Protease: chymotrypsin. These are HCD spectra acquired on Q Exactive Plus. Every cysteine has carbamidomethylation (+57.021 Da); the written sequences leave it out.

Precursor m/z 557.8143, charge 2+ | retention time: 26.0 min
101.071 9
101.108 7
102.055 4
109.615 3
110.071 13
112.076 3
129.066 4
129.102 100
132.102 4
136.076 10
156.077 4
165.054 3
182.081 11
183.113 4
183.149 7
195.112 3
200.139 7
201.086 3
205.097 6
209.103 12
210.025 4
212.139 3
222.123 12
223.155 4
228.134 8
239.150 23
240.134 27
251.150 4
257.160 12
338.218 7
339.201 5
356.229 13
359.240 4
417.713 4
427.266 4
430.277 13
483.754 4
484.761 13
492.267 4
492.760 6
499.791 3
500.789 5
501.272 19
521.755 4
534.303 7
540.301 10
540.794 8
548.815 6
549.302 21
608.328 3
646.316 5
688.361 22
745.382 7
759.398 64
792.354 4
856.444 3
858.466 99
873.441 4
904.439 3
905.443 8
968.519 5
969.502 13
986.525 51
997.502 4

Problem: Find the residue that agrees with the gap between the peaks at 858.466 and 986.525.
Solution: Delta = 128.059; match: glutamine (Q) (residue mass 128.059).

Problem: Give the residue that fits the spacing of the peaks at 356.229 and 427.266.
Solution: Observed 71.037, residue mass 71.037, matched to alanine (A).

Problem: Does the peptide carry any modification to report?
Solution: None.

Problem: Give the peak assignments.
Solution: 132.10 = y1 +L, 359.24 = y3 +AR, 430.28 = y4 +A, 688.36 = y6 +EE, 759.40 = y7 +A, 858.47 = y8 +V, 986.53 = y9 +Q, 257.16 = b2 +KQ, 356.23 = b3 +V, 427.27 = b4 +A, 492.27 = b9++, 968.52 = y9-H2O, 969.50 = y9-NH3, 484.76 = y9-H2O++, 239.15 = b2-H2O, 240.13 = b2-NH3, 338.22 = b3-H2O, 339.20 = b3-NH3, 483.75 = b9-NH3++, 101.11 = a1, 549.30 = p-NH3++, 200.14 = internal QV-CO, 201.09 = internal AE, 228.13 = internal QV, 101.07 = immonium Q, 102.06 = immonium E

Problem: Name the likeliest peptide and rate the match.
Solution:
* KQVAEEAARL, probability 99%

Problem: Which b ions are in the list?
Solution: b2, b3, b4 and b9.

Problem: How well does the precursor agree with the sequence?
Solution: By calculation the m/z is 557.8144, which means an error of -0.2 ppm.

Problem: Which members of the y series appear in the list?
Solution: y1, y3, y4, y6, y7, y8 and y9.

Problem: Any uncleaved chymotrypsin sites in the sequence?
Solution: Missed cleavages: none.